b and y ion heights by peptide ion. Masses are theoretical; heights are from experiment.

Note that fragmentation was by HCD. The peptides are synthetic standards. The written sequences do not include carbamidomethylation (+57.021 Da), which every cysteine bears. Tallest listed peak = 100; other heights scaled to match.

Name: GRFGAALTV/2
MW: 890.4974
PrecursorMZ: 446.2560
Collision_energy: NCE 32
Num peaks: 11
118.086 30 y1
214.130 5 b2
219.134 60 y2
280.651 3 b6 2+
337.193 2 b7 2+
387.716 10 b8 2+
418.220 2 b4
489.257 14 b5
560.294 100 b6
673.378 86 b7
774.426 19 b8

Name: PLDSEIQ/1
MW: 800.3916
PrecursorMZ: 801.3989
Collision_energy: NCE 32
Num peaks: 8
147.076 24 y1
211.144 28 b2
260.160 21 y2
326.171 92 b3
413.203 36 b4
476.235 10 y4
542.246 100 b5
655.330 20 b6

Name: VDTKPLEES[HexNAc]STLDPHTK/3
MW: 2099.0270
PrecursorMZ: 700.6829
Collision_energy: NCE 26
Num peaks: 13
147.113 1 y1
215.103 4 b2
248.160 2 y2
316.150 5 b3
444.245 8 b4
482.272 100 y4
597.299 12 y5
654.382 2 b6
710.383 5 y6
783.425 6 b7
811.431 6 y7
898.463 5 y8
912.467 8 b8

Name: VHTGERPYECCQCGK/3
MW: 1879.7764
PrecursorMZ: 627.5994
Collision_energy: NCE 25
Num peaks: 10
204.134 2 y2
237.135 41 b2
338.182 5 b3
364.165 2 y3
679.276 1 y10 2+
772.308 19 y12 2+
812.285 1 y6
822.832 100 y13 2+
867.843 1 b14 2+
891.361 2 y14 2+